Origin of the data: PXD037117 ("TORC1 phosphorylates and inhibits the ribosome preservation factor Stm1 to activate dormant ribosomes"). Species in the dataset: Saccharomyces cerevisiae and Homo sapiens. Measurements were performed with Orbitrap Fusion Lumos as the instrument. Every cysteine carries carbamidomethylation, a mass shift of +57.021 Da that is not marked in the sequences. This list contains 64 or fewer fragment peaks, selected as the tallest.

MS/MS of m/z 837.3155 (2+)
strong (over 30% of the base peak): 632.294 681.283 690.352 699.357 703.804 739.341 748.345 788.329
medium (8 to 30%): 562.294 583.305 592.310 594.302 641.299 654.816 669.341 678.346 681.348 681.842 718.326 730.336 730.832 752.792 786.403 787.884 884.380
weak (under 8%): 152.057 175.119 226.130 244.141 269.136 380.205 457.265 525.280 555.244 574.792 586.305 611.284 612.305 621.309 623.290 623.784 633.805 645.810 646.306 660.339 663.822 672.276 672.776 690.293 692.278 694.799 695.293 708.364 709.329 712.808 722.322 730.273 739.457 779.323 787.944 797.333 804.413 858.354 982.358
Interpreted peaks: 175.119 (y1 +R), 555.244 (y4 +GRS(ph)), 982.358 (y7 +PS(ph)Y), 730.273 (y11++), 525.280 (b5), 692.278 (b6 +S(ph)), 244.141 (y2-H3PO4), 457.265 (y4-H3PO4), 884.380 (y7-H3PO4), 681.283 (y11-H3PO4++), 594.302 (b6-H3PO4), 858.354 (b8-H3PO4), 788.329 (prec-H3PO4++)
Sequence: VDGPRS(ph)PS(ph)YGRS(ph)R
Reliability: 0.95
Close rivals: none in contention
Elemental formula: C59H99N22O29P3
Calculated mass: 1672.6161 Da
Mass error: +0.2 ppm
Bonds covered: 5 of 12
Residues whose order the peaks leave open: V1-D2, G3-R5, P7-Y9, G10-S12